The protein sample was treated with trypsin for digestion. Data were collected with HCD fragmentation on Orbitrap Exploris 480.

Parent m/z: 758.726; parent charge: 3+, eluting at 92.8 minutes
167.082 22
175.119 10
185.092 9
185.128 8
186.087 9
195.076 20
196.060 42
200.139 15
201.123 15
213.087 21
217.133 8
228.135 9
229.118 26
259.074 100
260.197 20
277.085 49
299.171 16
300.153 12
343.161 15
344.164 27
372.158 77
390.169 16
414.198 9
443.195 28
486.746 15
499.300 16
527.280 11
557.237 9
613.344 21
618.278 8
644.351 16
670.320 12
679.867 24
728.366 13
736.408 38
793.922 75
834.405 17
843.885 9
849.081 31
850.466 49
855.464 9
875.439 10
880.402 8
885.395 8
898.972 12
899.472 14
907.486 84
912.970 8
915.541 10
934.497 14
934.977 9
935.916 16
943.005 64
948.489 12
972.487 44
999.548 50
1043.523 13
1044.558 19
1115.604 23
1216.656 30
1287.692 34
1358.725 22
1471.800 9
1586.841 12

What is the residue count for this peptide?
Number of residues: 20.

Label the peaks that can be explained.
b_2-H2O at 259.07 | y_16 2+ at 907.49 | b_3-H2O at 372.16 | y_14 2+ at 793.92 | y_17 2+ at 943.01 | y_18 2+ at 999.55 | y_15 2+ at 850.47 | b_2 at 277.09 | y_13 2+ at 736.41 | y_11 at 1287.69 | y_10 at 1216.66 | b_4-H2O at 443.20 | ID internal at 229.12 | y_12 2+ at 679.87 | y_9 at 1115.60 | y_12 at 1358.73 | b_2-CH4SO at 213.09 | y_2 at 260.20 | y_8 at 1044.56 | LAN internal at 299.17 | b_3 at 390.17 | y_11 2+ at 644.35 | NI-CO internal at 200.14 | ID-CO internal at 201.12 | NID internal at 343.16 | y_16-NH3 2+ isotope at 899.47 | y_17-NH3 2+ at 934.50 | y_14 at 1586.84 | DLA internal at 300.15 | b_6-H2O at 670.32 | y_16-NH3 2+ at 898.97 | b_5-H2O at 557.24 | ANID internal at 414.20 | y_13 at 1471.80 | NI internal at 228.14 | AN internal at 186.09 | LA internal at 185.13

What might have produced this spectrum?
EM[Oxidation]LANIDLAATAEQLREELK [confident]

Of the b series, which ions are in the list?
b2 and b3.

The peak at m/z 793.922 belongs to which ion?
Peak at m/z 793.922, assigned y_14 2+: the last 14 residues (DLAATAEQLREELK), charge 2+.

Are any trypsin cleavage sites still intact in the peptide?
1, namely after R16.

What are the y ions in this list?
y2, y8, y9, y10, y11, y12, y13, y14, y15, y16, y17 and y18.